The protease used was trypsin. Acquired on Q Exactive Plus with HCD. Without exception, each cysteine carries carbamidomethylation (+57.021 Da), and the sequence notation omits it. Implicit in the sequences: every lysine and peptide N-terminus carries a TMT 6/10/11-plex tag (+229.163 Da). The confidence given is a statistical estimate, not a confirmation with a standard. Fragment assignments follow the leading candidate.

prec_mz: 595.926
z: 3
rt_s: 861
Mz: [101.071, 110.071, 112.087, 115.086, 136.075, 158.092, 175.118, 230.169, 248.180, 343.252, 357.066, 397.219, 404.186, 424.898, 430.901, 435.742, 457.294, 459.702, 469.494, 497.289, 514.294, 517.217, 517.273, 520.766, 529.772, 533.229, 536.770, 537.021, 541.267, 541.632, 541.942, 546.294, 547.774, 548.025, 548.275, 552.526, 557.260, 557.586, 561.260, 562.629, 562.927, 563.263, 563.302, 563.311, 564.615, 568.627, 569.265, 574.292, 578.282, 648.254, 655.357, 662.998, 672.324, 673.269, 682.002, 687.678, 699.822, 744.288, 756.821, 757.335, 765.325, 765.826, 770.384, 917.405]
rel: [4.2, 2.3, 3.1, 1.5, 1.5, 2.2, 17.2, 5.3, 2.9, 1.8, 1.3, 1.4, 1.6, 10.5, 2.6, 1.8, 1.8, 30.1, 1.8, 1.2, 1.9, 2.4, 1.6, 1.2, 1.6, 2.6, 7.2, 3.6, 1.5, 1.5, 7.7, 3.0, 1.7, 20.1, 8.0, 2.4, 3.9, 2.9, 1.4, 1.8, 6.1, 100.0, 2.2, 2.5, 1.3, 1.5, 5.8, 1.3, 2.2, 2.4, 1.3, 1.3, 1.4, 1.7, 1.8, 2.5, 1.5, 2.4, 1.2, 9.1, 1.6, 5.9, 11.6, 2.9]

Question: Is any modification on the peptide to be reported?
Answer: Yes, this peptide carries phosphorylation on S4.

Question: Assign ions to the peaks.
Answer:
175.12  y1
404.19  y3
533.23  y4
648.25  y5
459.70  y8++
517.22  y9++
343.25  b1
457.29  b2
158.09  y1-NH3
673.27  y12-H3PO4++
655.36  b4-H3PO4
770.38  b5-H3PO4
520.77  b8-H3PO4++
578.28  b9-H3PO4++
699.82  b11-H3PO4++
757.34  b12-H3PO4++
563.26  precursor-H3PO4+++
112.09  immonium R-NH3
230.17  whole tag

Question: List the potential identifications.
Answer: LNES[+79.9663]DGGRDENDR [almost certain, 99%]

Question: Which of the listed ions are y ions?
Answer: y1, y3, y4, y5, y8 and y9.

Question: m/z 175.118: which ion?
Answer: Assignment for m/z 175.118: y1, i.e. the last residue (R), charge 1+.

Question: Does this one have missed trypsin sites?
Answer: The count is 1, after R8.